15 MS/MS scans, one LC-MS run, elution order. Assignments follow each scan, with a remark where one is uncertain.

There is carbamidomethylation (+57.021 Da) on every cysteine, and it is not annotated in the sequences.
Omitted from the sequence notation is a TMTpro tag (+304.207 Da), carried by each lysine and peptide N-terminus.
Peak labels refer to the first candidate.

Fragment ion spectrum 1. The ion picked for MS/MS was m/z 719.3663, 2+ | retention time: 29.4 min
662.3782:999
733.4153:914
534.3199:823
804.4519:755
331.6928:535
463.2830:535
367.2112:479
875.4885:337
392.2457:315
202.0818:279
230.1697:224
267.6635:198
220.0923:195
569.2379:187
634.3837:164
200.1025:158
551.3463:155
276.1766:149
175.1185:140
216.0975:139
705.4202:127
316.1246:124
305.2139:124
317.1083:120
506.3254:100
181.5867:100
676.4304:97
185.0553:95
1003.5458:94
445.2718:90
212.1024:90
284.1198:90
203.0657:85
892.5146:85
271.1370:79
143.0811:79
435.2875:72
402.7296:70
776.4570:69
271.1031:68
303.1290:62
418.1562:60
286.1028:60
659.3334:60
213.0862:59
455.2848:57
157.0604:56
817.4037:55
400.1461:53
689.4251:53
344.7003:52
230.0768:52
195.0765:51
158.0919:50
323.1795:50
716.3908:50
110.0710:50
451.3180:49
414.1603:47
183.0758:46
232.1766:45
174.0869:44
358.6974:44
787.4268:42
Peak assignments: int AA at 143.0811, int AQ at 200.1025, y2-H2O at 202.0818, y2-NH3 at 203.0657, int TN at 216.0975, y2 at 220.0923, int AAQ at 271.1370, int TNS at 303.1290, tag ion at 305.2139, y3-H2O at 316.1246, y3-NH3 at 317.1083, b1 at 392.2457, y4-NH3 at 418.1562, a2 at 435.2875, b2-H2O at 445.2718, b2 at 463.2830, a3 at 506.3254, b3 at 534.3199, a4 at 634.3837, b4 at 662.3782, a5 at 705.4202, b5-NH3 at 716.3908, b5 at 733.4153, a6 at 776.4570, b6-NH3 at 787.4268, b6 at 804.4519, b7 at 875.4885, b8 at 1003.5458
Top hit: SAAQAAAQTNSN
Estimated confidence: very high
Precursor error: +0.0 ppm; Matched intensity: 65%; Order taken from the database: T9-N10, S11-N12

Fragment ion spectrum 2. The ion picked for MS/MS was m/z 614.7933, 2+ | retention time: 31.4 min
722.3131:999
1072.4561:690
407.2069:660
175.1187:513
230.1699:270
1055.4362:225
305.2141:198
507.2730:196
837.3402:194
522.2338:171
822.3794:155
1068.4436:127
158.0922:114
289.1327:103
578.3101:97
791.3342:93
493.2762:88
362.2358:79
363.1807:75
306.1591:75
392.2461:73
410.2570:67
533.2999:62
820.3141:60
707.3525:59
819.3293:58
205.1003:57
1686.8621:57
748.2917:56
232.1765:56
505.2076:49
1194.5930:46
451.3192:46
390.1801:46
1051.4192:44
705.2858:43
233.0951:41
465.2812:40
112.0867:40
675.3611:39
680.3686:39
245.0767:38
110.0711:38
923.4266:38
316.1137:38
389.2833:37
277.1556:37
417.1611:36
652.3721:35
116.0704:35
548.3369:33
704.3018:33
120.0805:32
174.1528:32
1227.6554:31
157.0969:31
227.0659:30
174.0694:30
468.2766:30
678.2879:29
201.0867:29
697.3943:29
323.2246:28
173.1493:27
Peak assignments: immonium R-NH3 at 112.0867, y1-NH3 at 158.0922, y1 at 175.1187, int AE at 201.0867, int TM-CO at 205.1003, int ED-H2O at 227.0659, int TM at 233.0951, int ED at 245.0767, y2-NH3 at 289.1327, tag ion at 305.2141, y2 at 306.1591, int N(deam)AE at 316.1137, y3-NH3 at 390.1801, b1 at 392.2461, y3 at 407.2069, int AEDT at 417.1611, y4-NH3 at 505.2076, b2 at 507.2730, y4 at 522.2338, b3 at 578.3101, y6-H2O at 704.3018, y6-NH3 at 705.2858, b4 at 707.3525, y6 at 722.3131, y7-H2O at 819.3293, y7-NH3 at 820.3141, b5 at 822.3794, y7 at 837.3402, b6 at 923.4266
Top hit: SN(deam)AEDTMR
Estimated confidence: very high
Precursor error: -0.5 ppm; Matched intensity: 61%; Order taken from the database: none

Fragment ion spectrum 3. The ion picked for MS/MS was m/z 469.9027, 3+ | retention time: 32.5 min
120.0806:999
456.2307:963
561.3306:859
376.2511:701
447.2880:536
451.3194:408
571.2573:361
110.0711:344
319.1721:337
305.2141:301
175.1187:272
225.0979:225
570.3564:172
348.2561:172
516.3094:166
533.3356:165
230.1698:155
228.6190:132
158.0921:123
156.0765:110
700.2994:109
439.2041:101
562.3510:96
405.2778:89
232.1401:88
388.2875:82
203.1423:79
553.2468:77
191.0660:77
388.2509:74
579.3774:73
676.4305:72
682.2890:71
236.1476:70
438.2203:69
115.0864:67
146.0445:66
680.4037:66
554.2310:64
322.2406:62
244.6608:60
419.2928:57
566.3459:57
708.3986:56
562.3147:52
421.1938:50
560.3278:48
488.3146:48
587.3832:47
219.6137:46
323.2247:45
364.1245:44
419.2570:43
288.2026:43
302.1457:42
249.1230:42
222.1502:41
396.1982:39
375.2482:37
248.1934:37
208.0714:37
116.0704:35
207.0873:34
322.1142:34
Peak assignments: immonium H at 110.0711, immonium F at 120.0806, y1-NH3 at 158.0921, y1 at 175.1187, int HS-H2O at 207.0873, y4-H2O 2+ at 219.6137, int HS at 225.0979, y4 2+ at 228.6190, y2 at 232.1401, y3-NH3 at 302.1457, tag ion at 305.2141, y3 at 319.1721, a1 at 348.2561, b1 at 376.2511, a2 at 419.2928, y4-H2O at 438.2203, y4-NH3 at 439.2041, b2 at 447.2880, y4 at 456.2307, a3 at 533.3356, y5-H2O at 553.2468, y5-NH3 at 554.2310, b3 at 561.3306, y5 at 571.2573, a4 at 680.4037, y6-H2O at 682.2890, y6 at 700.2994, b4 at 708.3986
Top hit: AANFEN(deam)HSGR
Estimated confidence: very high
Precursor error: -0.0 ppm; Matched intensity: 73%; Order taken from the database: none

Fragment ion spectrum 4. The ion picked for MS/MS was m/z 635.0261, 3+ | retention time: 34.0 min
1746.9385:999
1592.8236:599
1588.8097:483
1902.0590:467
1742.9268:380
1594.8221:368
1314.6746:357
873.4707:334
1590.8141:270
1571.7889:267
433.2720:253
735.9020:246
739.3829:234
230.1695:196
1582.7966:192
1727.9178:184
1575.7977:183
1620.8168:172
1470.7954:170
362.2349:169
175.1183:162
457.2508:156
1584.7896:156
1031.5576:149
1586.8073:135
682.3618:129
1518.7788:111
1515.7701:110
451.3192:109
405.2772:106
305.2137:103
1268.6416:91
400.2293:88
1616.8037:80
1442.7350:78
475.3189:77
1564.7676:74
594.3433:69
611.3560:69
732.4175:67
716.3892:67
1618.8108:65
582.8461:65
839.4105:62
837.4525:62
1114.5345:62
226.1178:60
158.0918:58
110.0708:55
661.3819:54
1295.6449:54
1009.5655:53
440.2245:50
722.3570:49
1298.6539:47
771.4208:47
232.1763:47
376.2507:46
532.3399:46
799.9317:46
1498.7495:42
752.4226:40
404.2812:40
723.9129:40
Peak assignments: nothing assigned
Top hit: none found

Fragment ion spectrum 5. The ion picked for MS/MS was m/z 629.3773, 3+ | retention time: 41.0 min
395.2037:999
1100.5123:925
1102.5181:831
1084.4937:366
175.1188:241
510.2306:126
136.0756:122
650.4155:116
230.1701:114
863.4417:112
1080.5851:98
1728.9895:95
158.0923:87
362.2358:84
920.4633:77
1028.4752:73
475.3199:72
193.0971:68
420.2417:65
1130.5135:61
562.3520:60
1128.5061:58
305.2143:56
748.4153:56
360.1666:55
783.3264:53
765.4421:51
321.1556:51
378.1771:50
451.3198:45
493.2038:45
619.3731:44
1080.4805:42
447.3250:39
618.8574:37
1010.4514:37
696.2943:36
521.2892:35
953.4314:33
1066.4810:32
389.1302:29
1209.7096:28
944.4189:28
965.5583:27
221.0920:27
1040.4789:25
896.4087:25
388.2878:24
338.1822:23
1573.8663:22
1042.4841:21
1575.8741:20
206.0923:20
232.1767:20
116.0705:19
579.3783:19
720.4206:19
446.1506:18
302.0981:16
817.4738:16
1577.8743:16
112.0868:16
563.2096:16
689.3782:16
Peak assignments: tag ion at 305.2143, b1 at 420.2417, y1 at 451.3198, b2 at 521.2892, y2-NH3 at 562.3520, y2 at 579.3783, b6 2+ at 618.8574, y3 at 650.4155, b4 at 689.3782, y4-NH3 at 748.4153, y4 at 765.4421
Top hit: DTPAKN(deam)AQK
Estimated confidence: high
Precursor error: +0.5 ppm; Matched intensity: 9%; Order taken from the database: P3-A4

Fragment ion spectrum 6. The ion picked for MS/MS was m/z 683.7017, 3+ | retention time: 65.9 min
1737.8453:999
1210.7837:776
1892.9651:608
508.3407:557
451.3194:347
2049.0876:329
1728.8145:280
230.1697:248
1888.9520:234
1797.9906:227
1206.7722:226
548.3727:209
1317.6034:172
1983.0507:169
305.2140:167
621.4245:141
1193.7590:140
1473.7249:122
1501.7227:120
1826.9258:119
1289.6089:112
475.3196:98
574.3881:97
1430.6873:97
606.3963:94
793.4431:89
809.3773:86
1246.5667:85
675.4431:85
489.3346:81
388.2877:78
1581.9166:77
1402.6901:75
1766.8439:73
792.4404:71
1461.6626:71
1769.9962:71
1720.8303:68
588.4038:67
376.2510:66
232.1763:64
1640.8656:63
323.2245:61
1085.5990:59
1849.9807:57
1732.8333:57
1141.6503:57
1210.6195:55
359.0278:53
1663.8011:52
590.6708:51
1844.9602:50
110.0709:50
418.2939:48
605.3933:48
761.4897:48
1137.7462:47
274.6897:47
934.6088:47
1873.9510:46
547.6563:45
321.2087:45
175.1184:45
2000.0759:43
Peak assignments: nothing assigned
Top hit: no peptide assigned

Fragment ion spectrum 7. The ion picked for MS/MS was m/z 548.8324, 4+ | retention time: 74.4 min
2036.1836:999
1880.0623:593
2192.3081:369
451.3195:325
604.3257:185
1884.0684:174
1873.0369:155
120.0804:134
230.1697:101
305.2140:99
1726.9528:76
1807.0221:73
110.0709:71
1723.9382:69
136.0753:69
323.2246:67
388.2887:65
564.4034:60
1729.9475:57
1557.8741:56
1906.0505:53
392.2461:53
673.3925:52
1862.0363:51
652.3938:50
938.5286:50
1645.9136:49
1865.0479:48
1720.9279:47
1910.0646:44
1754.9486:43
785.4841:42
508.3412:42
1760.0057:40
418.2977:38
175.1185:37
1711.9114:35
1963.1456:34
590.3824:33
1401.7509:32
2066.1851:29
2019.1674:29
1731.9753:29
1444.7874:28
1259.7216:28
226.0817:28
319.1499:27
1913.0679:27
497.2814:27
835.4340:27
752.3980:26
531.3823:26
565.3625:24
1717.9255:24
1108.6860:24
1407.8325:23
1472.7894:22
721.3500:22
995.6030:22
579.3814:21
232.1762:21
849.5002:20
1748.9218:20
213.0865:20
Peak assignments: nothing assigned
Top hit: none found

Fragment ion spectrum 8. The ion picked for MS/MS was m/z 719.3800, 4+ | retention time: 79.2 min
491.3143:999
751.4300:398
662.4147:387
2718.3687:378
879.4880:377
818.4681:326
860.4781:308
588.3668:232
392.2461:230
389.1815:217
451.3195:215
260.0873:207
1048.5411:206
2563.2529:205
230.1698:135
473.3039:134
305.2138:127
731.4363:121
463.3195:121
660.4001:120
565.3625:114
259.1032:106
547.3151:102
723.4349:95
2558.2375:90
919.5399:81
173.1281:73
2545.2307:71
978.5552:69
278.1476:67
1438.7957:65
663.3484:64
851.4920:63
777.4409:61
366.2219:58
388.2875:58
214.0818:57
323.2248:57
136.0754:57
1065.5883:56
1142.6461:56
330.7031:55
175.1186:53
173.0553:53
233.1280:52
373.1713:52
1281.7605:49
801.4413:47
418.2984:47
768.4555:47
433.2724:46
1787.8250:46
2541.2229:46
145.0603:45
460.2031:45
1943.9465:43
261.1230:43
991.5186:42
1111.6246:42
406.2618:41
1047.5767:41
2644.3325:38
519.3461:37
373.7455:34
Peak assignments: tag ion at 305.2138, b1 at 418.2984, y1 at 451.3195, y2 at 565.3625, b4-NH3 at 801.4413, b4 at 818.4681, b7 at 1142.6461, y14 at 1943.9465
Top hit: IREDLPNLESSEETEQINK with a sodium ion in place of a proton (+21.982 Da) (unlocalised)
Estimated confidence: low

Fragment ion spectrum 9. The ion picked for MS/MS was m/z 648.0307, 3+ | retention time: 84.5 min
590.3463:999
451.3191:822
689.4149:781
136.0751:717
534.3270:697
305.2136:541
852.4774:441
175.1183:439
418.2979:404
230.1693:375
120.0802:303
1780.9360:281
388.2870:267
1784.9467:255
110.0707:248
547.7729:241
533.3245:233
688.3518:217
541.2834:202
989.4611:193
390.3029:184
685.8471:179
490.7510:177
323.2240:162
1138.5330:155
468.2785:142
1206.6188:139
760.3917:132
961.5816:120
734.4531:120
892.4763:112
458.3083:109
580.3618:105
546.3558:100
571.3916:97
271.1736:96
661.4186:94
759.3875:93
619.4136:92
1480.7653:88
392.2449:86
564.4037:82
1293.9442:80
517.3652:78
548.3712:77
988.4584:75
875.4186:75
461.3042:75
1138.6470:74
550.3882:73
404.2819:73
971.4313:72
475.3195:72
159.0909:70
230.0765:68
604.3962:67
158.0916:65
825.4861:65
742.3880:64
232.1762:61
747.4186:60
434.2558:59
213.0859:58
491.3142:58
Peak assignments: immonium Y at 136.0751, y1-NH3 at 158.0916, y1 at 175.1183, y2-NH3 at 271.1736, tag ion at 305.2136, y4 at 458.3083, b6 2+ at 490.7510, b7 2+ at 547.7729, y5 at 571.3916, b9 2+ at 685.8471, y6 at 734.4531, b10 2+ at 742.3880, y8 at 961.5816, y13 at 1480.7653
Top hit: RTSSEDNLYLAVLR as its M+1 isotope
Estimated confidence: very high
Matched intensity: 24%; Order taken from the database: T2-D6, A11-L13

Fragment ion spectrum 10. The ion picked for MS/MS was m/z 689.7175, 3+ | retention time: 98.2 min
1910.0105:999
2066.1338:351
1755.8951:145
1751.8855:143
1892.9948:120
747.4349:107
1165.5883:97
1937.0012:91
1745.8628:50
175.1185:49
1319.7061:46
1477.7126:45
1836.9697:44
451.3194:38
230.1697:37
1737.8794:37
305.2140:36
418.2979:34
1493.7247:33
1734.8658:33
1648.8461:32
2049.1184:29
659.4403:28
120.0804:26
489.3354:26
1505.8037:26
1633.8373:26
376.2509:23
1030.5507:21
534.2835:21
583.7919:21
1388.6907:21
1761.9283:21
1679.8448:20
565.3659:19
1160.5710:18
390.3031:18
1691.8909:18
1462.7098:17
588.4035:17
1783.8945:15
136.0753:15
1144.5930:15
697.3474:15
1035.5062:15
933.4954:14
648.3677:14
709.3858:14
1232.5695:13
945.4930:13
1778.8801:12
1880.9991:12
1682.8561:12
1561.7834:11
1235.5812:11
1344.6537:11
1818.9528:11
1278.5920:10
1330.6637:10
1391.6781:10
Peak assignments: y1 at 175.1185, tag ion at 305.2140, b1 at 376.2509, b2 at 489.3354, b3 at 588.4035, y6 at 648.3677, b4 at 659.4403, y7 at 747.4349, y9 at 933.4954, y10 at 1030.5507, y11 at 1144.5930, y12-NH3 at 1278.5920, y13-NH3 at 1391.6781, y14-NH3 at 1462.7098, y15-NH3 at 1561.7834, y16 at 1691.8909
Top hit: AIVAIENPADVSVISSR with a sodium ion in place of a proton (+21.982 Da) (unlocalised)
Estimated confidence: moderate

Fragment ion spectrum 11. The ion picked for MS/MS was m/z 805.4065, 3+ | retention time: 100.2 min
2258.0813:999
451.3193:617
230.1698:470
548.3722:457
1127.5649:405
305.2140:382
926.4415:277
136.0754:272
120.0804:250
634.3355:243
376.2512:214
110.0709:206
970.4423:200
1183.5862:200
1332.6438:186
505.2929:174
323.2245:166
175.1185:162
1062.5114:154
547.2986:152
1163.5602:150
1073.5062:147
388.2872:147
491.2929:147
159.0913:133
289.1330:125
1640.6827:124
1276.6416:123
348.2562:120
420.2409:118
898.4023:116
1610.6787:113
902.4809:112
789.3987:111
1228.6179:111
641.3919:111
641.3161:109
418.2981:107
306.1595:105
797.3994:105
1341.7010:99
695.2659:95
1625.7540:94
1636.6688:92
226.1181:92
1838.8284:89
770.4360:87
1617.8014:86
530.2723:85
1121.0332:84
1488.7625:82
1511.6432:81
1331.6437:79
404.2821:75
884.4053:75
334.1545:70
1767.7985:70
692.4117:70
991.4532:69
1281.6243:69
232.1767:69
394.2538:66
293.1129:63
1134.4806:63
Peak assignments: immonium F at 120.0804, immonium Y at 136.0754, tag ion at 305.2140, a1 at 348.2562, b1 at 376.2512, y1 at 451.3193, b2 at 505.2929, y2 at 548.3722, b3 at 634.3355, y4 at 770.4360, b4 at 797.3994, b5 at 926.4415, b6 at 1073.5062, y7 at 1127.5649, y8 at 1228.6179, y9 at 1341.7010, y10 at 1488.7625, y11 at 1617.8014
Top hit: AEEYEFLTPMEEAPK plus a sodium ion in place of a proton (+21.982 Da), site not determined
Estimated confidence: high

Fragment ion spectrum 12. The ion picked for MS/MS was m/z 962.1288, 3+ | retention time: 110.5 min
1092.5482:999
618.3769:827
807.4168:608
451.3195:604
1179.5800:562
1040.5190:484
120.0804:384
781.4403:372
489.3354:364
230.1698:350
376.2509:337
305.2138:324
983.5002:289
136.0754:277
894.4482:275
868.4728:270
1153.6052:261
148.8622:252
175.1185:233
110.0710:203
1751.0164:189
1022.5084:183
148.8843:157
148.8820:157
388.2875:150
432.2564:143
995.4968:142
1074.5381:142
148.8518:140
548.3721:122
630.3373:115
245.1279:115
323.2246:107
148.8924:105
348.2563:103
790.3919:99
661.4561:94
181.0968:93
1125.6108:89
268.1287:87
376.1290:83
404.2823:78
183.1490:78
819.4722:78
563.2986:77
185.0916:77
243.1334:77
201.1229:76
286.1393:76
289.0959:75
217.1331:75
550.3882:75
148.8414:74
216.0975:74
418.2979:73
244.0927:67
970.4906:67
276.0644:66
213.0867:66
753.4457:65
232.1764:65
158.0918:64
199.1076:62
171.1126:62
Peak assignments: immonium F at 120.0804, immonium Y at 136.0754, y1-NH3 at 158.0918, int GI at 171.1126, y1 at 175.1185, int PT-H2O at 181.0968, int SP at 185.0916, int PT at 199.1076, int SL at 201.1229, int QS at 216.0975, int PF-CO at 217.1331, int LE at 243.1334, int PF at 245.1279, int DC at 276.0644, int N(deam)GI at 286.1393, int CQ at 289.0959, tag ion at 305.2138, a1 at 348.2563, int CQS at 376.1290, b1 at 376.2509, y4 at 432.2564, b2 at 489.3354, y5 at 563.2986, b3 at 618.3769, a4 at 753.4457, b4 at 781.4403, y7-NH3 at 790.3919, y7 at 807.4168, b5 at 868.4728, y8 at 894.4482, b6 at 983.5002, y9 at 995.4968, b7-H2O at 1022.5084, b7 at 1040.5190, y10-H2O at 1074.5381, y10 at 1092.5482, a8 at 1125.6108, b8 at 1153.6052, y11 at 1179.5800
Top hit: ALEYSN(deam)GIFDCQSPTSPFMGSLR as its M+2 isotope
Estimated confidence: high
Matched intensity: 72%; Order taken from the database: F9-Q12, P17-F18, G20-L22

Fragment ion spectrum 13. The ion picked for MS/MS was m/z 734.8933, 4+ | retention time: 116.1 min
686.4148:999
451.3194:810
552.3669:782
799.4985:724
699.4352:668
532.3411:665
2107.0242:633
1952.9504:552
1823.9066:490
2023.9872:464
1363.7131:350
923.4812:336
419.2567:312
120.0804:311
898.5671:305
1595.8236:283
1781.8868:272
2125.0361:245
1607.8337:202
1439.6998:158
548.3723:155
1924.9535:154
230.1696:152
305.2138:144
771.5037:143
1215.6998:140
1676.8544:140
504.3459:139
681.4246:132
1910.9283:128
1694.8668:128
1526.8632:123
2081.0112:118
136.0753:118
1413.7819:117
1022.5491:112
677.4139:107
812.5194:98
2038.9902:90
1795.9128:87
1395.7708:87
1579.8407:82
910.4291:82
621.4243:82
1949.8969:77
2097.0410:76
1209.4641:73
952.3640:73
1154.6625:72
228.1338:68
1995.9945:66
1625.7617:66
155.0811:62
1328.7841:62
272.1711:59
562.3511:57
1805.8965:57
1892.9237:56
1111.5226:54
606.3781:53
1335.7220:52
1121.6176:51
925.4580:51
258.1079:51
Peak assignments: immonium F at 120.0804, int PG at 155.0811, int VQ at 228.1338, int QE at 258.1079, tag ion at 305.2138, b1 at 419.2567, y1 at 451.3194, a2 at 504.3459, b2 at 532.3411, y2 at 552.3669, y3-H2O at 681.4246, b4 at 686.4148, y3 at 699.4352, a5 at 771.5037, b5 at 799.4985, y4 at 812.5194, b6 at 898.5671, a10 at 1335.7220, b10 at 1363.7131, a12 at 1579.8407, b12 at 1607.8337, b13-H2O at 1676.8544, b13 at 1694.8668, y13 at 1781.8868, a14 at 1795.9128, b14-H2O at 1805.8965, b14 at 1823.9066, y14-H2O at 1892.9237, y14 at 1910.9283, a15 at 1924.9535, b15 at 1952.9504, a16 at 1995.9945, b16 at 2023.9872, y15 at 2038.9902, a17 at 2097.0410, b17-H2O at 2107.0242, b17 at 2125.0361
Top hit: NLPGLVQEGEPFSEEATLFTK, carrying a sodium ion in place of a proton (+21.982 Da) at an undetermined site
Estimated confidence: high

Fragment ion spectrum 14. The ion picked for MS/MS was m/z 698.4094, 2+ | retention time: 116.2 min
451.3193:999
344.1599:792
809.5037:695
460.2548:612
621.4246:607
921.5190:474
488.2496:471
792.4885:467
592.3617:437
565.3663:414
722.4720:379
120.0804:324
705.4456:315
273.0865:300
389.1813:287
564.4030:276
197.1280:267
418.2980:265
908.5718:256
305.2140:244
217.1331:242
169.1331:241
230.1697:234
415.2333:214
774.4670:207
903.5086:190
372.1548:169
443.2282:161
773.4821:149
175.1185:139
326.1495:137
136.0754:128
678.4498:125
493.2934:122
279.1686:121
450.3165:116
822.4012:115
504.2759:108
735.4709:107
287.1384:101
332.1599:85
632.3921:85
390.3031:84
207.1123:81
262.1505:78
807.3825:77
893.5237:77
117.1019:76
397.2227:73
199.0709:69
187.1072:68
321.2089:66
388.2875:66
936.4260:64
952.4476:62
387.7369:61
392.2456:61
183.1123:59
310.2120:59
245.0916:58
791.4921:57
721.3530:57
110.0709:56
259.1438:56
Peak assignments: immonium F at 120.0804, y2 at 279.1686, tag ion at 305.2140, b1 at 392.2456, b2 at 493.2934, b3 at 592.3617, b4 at 705.4456, b5-H2O at 774.4670, a6 at 893.5237, y8 at 903.5086, b6 at 921.5190
Top hit: STVLSEPVLF
Estimated confidence: very high
Precursor error: +4.3 ppm; Matched intensity: 19%; Order taken from the database: S5-E6, P7-V8, L9-F10

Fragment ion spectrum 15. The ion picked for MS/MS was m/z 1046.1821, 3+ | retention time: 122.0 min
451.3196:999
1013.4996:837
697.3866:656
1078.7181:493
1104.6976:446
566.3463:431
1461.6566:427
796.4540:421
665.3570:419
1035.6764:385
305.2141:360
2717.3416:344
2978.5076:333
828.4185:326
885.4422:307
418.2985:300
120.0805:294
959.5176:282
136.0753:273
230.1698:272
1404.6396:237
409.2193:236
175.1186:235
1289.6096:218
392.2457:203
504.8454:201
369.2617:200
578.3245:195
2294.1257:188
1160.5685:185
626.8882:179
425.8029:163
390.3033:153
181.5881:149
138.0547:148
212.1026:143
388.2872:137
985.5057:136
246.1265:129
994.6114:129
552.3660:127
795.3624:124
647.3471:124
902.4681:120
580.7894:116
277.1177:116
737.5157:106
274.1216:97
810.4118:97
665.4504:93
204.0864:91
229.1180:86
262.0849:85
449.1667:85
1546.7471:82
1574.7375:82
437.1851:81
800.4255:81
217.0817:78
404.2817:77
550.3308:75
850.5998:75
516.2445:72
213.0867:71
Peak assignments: immonium F at 120.0805, immonium Y at 136.0753, int DT at 217.0817, int LD at 229.1180, int CL-CO at 246.1265, int TC at 262.0849, int CL at 274.1216, int FE at 277.1177, tag ion at 305.2141, b1 at 392.2457, int CLY at 437.1851, int FEDG at 449.1667, y1 at 451.3196, a2 at 550.3308, y2 at 566.3463, b2 at 578.3245, b3-H2O at 647.3471, b3 at 665.3570, y3 at 697.3866, y4 at 796.4540, a4 at 800.4255, b4-H2O at 810.4118, b4 at 828.4185, b5 at 885.4422, y5 at 959.5176, a6 at 985.5057, b6 at 1013.4996, b7 at 1160.5685, b8 at 1289.6096, b9 at 1404.6396, b10 at 1461.6566, a11 at 1546.7471, b11 at 1574.7375
Top hit: SWSYGQFEDGILDTCLYVMDK as its M+1 isotope
Estimated confidence: very high
Matched intensity: 59%; Order taken from the database: L12-L16

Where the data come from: Species of origin: Mus musculus. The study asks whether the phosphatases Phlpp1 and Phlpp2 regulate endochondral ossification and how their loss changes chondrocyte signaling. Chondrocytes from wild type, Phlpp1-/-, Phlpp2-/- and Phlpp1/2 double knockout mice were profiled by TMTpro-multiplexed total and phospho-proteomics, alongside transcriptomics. Sample conditions: material: chondrocytes; extract: total protein (unenriched); fraction: 04. Peptides were produced with trypsin as the protease. The spectra were recorded on Orbitrap Fusion Lumos.